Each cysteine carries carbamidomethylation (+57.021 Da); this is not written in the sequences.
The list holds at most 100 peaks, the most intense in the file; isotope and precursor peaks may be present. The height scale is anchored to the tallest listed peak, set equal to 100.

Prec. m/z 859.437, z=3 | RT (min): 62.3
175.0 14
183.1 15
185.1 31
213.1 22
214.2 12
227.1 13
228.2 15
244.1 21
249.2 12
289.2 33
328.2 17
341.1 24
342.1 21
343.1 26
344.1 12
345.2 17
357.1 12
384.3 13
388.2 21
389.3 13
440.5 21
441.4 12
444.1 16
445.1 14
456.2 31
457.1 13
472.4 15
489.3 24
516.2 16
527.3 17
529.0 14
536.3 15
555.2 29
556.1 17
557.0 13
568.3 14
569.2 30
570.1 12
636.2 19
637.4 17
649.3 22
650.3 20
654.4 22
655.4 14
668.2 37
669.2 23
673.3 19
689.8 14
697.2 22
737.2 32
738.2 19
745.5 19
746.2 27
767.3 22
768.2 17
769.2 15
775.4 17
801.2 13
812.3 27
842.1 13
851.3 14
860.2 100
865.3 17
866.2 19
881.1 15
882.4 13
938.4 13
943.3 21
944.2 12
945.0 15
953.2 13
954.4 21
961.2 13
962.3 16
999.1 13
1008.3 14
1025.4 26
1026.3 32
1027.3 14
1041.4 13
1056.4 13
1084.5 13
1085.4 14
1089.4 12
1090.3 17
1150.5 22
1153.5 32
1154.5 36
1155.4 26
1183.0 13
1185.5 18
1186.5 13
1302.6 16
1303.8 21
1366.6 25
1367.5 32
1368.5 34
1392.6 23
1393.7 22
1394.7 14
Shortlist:
#1 VLDGAVLVLCAVGGVQCQTM[Oxidation]TVNR	0.99
Chemical formula: C107H186N32O35S3 | Calculated monoisotopic mass: 2575.2920 Da | Intensity explained: 20% | Source protein: Elongation factor G, mitochondrial (GFM1, Q96RP9) | Residues: 137-160 | Species: Homo sapiens | Neutral mass: 2575.289 Da | Residues the ladder does not order: V1-L2, G4-A5, V6-V12, G13-V15
Peak assignments: y1 = 175.0, a2 = 185.1, b2 = 213.1, y2 = 289.2, b3 = 328.2, y3 = 388.2, b5 = 456.2, b5 M+1 = 457.1, y4 = 489.3, y5 = 636.2, y6 = 737.2, y6 M+1 = 738.2, y7 = 865.3, y8 = 1025.4, y9 = 1153.5, y22++ = 1183.0, y12 = 1366.6

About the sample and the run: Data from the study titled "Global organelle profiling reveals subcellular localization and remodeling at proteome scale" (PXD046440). The study's record names Homo sapiens and Human coronavirus OC43. Sample details: strain: HEK293; material: cells. The protease here was trypsin. Run on Orbitrap Fusion Lumos, fragmented with HCD. Low-resolution MS/MS; allow 0.5 m/z on fragment masses.